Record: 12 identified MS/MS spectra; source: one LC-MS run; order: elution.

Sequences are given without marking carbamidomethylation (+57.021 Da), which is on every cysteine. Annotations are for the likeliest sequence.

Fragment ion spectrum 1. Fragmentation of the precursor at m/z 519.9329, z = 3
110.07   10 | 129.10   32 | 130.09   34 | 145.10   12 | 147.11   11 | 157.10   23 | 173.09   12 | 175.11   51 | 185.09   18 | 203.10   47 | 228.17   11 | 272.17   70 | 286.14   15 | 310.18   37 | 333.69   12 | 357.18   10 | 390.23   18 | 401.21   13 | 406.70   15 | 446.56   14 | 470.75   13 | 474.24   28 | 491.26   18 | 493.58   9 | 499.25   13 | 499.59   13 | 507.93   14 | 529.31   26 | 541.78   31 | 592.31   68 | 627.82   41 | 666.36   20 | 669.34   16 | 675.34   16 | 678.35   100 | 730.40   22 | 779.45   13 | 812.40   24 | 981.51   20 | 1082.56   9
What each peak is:
110.07  immonium H
145.10  TA-CO internal
173.09  TA internal
175.11  a2
185.09  b2-H2O
203.10  b2
272.17  y2
286.14  b3-H2O
333.69  y5²⁺
357.18  b4-H2O
390.23  y6²⁺
401.21  y3
491.26  y8²⁺
529.31  y4
541.78  y9²⁺
592.31  y10²⁺
627.82  y11²⁺
666.36  y5
669.34  y12-H2O²⁺
678.35  y12²⁺
779.45  y6
981.51  y8
1082.56  y9
Candidates:
#1 TTTATTSDLHKEPR 0.99
Monoisotopic mass: 1556.7794 Da
Protein match: Cell division protein FtsA (ftsA, A0A2M8TW97)
Protein's organism: Prevotella intermedia

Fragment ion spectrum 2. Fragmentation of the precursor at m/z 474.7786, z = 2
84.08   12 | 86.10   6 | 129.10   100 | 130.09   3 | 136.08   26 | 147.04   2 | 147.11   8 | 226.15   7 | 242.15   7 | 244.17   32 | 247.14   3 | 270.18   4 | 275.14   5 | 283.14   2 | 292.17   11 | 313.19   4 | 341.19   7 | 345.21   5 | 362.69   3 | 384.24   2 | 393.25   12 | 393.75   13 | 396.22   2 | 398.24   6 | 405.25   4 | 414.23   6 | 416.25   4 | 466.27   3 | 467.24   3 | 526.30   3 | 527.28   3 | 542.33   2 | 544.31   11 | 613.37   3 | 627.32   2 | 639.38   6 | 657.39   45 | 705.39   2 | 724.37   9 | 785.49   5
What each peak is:
84.08  immonium K-NH3
86.10  immonium L/I
129.10  y1-H2O
130.09  y1-NH3
147.11  y1
226.15  y2-H2O
244.17  y2
345.21  y3
466.27  prec-NH3²⁺
705.39  b7
Candidates:
#1 KTIGFGTPK 0.90
Monoisotopic mass: 947.5440 Da
Protein match: Uncharacterized protein (PI172_2306, A0AAD1BK07)
Protein's organism: Prevotella intermedia

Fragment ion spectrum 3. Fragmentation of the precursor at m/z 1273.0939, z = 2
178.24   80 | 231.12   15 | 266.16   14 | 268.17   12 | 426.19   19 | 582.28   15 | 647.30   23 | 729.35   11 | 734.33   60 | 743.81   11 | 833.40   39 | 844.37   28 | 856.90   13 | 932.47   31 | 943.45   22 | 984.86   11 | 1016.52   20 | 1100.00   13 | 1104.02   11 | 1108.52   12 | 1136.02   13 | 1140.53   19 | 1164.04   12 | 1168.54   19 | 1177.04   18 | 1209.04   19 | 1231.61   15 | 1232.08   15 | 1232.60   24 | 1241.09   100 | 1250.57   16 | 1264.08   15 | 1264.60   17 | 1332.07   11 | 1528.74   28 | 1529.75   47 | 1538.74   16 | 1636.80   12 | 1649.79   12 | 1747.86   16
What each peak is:
266.16  b2
426.19  b3
582.28  b5
647.30  y6
729.35  b6
734.33  y7
833.40  y8
844.37  b7
856.90  b15²⁺
932.47  y9
943.45  b8
1100.00  b20²⁺
1177.04  y22-CH4SO²⁺
1209.04  y22²⁺
1231.61  y12
1241.09  prec-CH4SO²⁺
1250.57  b11-CH4SO
1264.08  prec-H2O²⁺
1538.74  y15-CH4SO
1747.86  b16-CH4SO
Candidates:
#1 KHCGVFDVSHM(+15.99)GEIVVSGNEAEK 0.99
Monoisotopic mass: 2544.1737 Da
Protein match: Aminomethyltransferase (gcvT, A0A246ET92)
Protein's organism: Prevotella intermedia

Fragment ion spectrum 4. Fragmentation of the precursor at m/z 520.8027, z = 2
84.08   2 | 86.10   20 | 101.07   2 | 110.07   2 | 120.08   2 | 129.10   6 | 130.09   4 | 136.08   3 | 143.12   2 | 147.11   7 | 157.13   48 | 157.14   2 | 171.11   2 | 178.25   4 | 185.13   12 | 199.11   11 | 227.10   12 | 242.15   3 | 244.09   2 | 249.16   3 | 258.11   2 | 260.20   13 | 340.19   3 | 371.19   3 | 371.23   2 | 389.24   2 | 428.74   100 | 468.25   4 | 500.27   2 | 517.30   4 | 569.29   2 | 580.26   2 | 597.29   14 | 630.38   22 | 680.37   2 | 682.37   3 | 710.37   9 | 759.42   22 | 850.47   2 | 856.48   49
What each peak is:
84.08  immonium K-NH3
86.10  immonium L/I
101.07  immonium Q
129.10  y1-H2O
130.09  y1-NH3
147.11  y1
157.13  a2
185.13  b2
199.11  PE-CO internal
227.10  PE internal
242.15  LQ internal
258.11  QE internal
260.20  y2
340.19  IPE internal
371.19  ELQ internal
371.23  y3-H2O
389.24  y3
428.74  y7²⁺
468.25  PELQ internal
500.27  y4-NH3
517.30  y4
597.29  PELQE internal
630.38  y5
710.37  PELQEI internal
759.42  y6
856.48  y7
Candidates:
#1 AIPELQEIK 0.99
Monoisotopic mass: 1039.5914 Da

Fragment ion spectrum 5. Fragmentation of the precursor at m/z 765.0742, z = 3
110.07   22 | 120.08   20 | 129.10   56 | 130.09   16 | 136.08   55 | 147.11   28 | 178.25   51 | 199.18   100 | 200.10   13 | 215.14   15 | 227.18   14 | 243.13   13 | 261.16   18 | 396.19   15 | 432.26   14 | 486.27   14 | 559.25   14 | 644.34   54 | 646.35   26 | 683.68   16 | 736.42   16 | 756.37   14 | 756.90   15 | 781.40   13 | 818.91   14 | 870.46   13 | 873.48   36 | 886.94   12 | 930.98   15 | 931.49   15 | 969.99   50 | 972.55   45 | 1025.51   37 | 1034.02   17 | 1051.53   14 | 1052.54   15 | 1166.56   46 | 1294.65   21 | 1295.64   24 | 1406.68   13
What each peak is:
110.07  immonium H
120.08  immonium F
129.10  y1-H2O
130.09  y1-NH3
147.11  y1
199.18  a2
227.18  b2
432.26  y3
644.34  y5
781.40  y6
969.99  y17²⁺
1025.51  y18-NH3²⁺
1034.02  y18²⁺
1051.53  y9
1052.54  y9 iso1
1166.56  y10
1294.65  y11
Candidates:
#1 LIQGFVNNLKDGNVHPDVWK 0.90
Monoisotopic mass: 2292.2015 Da

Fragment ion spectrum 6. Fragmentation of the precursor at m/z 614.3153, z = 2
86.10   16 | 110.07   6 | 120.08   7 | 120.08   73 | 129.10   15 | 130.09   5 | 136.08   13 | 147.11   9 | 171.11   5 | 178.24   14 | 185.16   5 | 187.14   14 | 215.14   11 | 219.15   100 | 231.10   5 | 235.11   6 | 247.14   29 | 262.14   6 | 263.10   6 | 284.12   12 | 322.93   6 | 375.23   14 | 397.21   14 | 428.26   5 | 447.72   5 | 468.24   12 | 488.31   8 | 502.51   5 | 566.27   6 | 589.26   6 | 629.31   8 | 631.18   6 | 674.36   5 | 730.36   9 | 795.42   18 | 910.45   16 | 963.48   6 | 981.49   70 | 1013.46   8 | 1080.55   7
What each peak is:
86.10  immonium L/I
120.08  immonium F
129.10  y1-H2O
130.09  y1-NH3
136.08  immonium Y
147.11  y1
171.11  VA internal
219.15  a2
247.14  b2
262.14  y2
375.23  y3
488.31  y4
795.42  y7
910.45  y8
963.48  y9-H2O
981.49  y9
1080.55  y10
Candidates:
#1 FVADGSYLLDK 0.99
Monoisotopic mass: 1226.6183 Da

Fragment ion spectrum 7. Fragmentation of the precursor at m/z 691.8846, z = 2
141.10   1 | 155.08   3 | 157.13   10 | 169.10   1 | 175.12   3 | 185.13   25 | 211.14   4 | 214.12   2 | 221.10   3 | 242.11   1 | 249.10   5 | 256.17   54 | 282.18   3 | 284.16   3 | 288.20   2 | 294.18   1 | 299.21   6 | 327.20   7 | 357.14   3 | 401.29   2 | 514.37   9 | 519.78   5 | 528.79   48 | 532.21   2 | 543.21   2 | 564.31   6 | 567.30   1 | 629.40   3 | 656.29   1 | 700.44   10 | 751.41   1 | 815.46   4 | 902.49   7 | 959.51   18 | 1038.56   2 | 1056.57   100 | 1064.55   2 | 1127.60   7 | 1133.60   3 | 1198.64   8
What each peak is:
141.10  AP-CO internal
155.08  PG internal
157.13  a2
169.10  AP internal
175.12  y1
185.13  b2
242.11  PGS internal
256.17  b3
288.20  y2
299.21  a4
327.20  b4
357.14  PGSD internal
401.29  y3
514.37  y4
519.78  y10-H2O²⁺
528.79  y10²⁺
543.21  PGSDAD internal
564.31  y11²⁺
629.40  y5
700.44  y6
815.46  y7
902.49  y8
959.51  y9
1038.56  y10-H2O
1056.57  y10
1127.60  y11
1198.64  y12
Candidates:
#1 ALAAPGSDADLILR 0.99
Monoisotopic mass: 1381.7565 Da

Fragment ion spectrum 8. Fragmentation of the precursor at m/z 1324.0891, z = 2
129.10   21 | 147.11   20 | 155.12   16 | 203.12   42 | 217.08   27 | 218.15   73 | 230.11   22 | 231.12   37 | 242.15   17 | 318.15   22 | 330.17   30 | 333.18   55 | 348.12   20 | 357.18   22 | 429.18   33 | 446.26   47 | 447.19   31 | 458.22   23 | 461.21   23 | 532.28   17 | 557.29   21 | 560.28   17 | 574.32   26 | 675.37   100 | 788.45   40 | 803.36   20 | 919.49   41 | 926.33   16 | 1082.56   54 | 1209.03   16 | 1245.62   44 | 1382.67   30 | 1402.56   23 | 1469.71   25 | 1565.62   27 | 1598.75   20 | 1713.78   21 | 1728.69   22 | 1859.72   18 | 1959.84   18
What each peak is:
129.10  y1-H2O
147.11  y1
203.12  a2
217.08  SE internal
218.15  y2
230.11  TQ internal
231.12  b2
242.15  LQ internal
318.15  b3
330.17  SEL internal
333.18  y3
348.12  MSE internal
357.18  LQD internal
429.18  b4-H2O
446.26  y4
447.19  b4
458.22  SELQ internal
461.21  MSEL internal
532.28  a5
557.29  y5-NH3
560.28  b5
574.32  y5
675.37  y6
788.45  y7
803.36  b7
919.49  y8
1082.56  y9
1209.03  y20²⁺
1245.62  y10
1382.67  y11
1402.56  b12
1469.71  y12
1565.62  b13
1598.75  y13
1713.78  y14
1728.69  b14
1859.72  b15
1959.84  y16
Candidates:
#1 VMSELQDMDESHYYMITQLDAK 0.99
Monoisotopic mass: 2646.1652 Da

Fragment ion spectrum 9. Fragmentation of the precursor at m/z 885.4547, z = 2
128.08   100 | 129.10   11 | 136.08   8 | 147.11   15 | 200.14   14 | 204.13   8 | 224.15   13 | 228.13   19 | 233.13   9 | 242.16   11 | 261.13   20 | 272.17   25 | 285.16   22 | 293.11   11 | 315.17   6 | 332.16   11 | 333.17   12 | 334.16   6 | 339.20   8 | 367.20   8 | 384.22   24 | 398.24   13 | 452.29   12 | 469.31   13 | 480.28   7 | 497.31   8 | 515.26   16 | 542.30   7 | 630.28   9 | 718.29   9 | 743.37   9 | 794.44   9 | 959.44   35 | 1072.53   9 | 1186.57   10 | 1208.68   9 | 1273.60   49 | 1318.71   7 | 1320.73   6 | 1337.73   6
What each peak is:
129.10  a2
272.17  y2
285.16  GLN internal
315.17  NIS internal
367.20  b4-NH3
384.22  b4
398.24  GLNI internal
469.31  a5
480.28  b5-NH3
497.31  b5
515.26  y5
630.28  y6
743.37  y7
794.44  b8-NH3
959.44  y9
1072.53  y10
1186.57  y11
1273.60  y12
Candidates:
#1 VGLNISNITDIDGADPR 0.99
Monoisotopic mass: 1768.8955 Da

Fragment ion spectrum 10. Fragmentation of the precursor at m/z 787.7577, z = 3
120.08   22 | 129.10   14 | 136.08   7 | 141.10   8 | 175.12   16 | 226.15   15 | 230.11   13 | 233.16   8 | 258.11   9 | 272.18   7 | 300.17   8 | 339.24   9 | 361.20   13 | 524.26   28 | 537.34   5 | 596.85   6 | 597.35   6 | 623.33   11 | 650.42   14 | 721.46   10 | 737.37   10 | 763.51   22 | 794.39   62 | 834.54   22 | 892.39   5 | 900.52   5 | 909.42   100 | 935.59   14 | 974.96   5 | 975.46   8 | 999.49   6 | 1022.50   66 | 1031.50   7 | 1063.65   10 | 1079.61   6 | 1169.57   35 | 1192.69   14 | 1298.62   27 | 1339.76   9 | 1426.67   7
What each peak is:
120.08  immonium F
136.08  immonium Y
175.12  y1
226.15  PK internal
230.11  TQ internal
258.11  QE internal
339.24  b3
361.20  y2
524.26  y3
537.34  b5
596.85  b11²⁺
597.35  b11²⁺ iso1
623.33  y4
650.42  b6
737.37  y5
763.51  b7
794.39  y6
834.54  b8
892.39  y7-NH3
909.42  y7
935.59  b9
1022.50  y8
1063.65  b10
1169.57  y9
1192.69  b11
1298.62  y10
1339.76  b12
1426.67  y11
Candidates:
#1 LPKPTLLATQEFLDGNVYWR 0.99
Monoisotopic mass: 2360.2529 Da

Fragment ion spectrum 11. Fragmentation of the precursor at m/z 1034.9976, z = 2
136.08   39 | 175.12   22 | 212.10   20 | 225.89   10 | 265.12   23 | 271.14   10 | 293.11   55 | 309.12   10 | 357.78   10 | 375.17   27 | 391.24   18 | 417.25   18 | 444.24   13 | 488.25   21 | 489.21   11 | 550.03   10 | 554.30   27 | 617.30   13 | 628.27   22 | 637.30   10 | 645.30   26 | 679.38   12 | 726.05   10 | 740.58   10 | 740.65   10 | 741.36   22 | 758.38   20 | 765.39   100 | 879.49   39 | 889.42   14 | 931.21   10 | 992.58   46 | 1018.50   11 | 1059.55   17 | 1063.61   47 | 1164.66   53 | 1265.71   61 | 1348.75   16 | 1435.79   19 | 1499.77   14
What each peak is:
136.08  immonium Y
175.12  y1
265.12  a2
293.11  b2
417.25  y3
679.38  y5
879.49  y7
992.58  y8
1063.61  y9
1164.66  y10
1265.71  y11
1348.75  y12-CH4SO
1499.77  y13
Candidates:
#1 YEYNSM(+15.99)TTAILSYVLER 0.99
Monoisotopic mass: 2067.9823 Da

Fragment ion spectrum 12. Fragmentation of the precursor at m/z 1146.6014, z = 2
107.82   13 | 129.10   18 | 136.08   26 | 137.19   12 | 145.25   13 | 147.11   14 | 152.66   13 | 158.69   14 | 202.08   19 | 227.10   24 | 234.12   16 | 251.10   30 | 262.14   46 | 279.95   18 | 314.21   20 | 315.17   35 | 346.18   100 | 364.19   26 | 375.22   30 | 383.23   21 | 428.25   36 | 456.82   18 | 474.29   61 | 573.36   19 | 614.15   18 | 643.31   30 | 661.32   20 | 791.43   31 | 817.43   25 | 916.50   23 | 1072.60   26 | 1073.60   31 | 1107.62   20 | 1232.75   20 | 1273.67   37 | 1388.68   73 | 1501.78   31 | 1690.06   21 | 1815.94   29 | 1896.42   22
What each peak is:
129.10  y1-H2O
136.08  immonium Y
147.11  y1
202.08  SN internal
251.10  b2
262.14  y2
314.21  SLL internal
315.17  LSN internal
346.18  b3-H2O
364.19  b3
375.22  y3
428.25  LLSN internal
474.29  y4
573.36  y5
661.32  b6-NH3
791.43  b7
817.43  y7
916.50  y8
1072.60  y10
1073.60  y10 iso1
1273.67  y12
1388.68  y13
1501.78  y14
1815.94  y17
Candidates:
#1 YSLLSNLIDSNGVVDEVVLDK 0.99
Monoisotopic mass: 2291.1897 Da

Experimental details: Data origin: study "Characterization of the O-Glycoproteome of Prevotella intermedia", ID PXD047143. The sample material stems from Prevotella intermedia ATCC 25611 = DSM 20706. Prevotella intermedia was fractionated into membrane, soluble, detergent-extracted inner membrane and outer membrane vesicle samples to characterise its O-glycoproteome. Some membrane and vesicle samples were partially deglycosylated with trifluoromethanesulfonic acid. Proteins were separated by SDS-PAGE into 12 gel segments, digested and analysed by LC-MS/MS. The sample: strain: ATCC 25611. Protein cleavage by trypsin. Run on Orbitrap Fusion Lumos.